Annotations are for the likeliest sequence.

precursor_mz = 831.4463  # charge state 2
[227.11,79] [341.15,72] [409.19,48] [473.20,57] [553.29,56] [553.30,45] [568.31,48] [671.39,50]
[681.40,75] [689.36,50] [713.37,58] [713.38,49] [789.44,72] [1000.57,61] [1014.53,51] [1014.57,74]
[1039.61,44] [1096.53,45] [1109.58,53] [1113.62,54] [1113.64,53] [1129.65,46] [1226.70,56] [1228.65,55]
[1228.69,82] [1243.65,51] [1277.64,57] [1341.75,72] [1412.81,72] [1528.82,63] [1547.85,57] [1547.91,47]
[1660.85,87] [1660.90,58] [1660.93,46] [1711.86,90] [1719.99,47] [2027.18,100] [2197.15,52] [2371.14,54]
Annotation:
y11: 1109.58
b5: 553.30
b6 +K: 681.40
b9 +YGI: 1014.57
b10 +V: 1113.62
b11 +L: 1226.70
b12 +D: 1341.75
Peptide: LPENVKYGIVLDAGSS
ID confidence: 90%
PTMs: none
Elemental formula: C74H120N18O25
Share of listed intensity explained: 18%
Cleavages seen: 6 of 15
Source protein: Ectonucleoside triphosphate diphosphohydrolase 1 (ENTPD1, P49961)
Organism: Homo sapiens
Observed mass: 1660.878 Da

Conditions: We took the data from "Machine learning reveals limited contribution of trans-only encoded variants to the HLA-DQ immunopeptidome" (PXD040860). Sample source (organism): Homo sapiens. Conditions of this sample: run type: fraction series; strain: IHW09043; material: HLA-homozygous B lymphoblastoid cells; medium: RPMI with 15% fetal bovine serum and sodium pyruvate; extract: HLA-DQ-bound peptides (SPVL3 antibody affinity eluate); fraction: RP-HPLC fraction 22. The samples were not digested with a protease. What were the spectra measured on? TripleTOF 5600.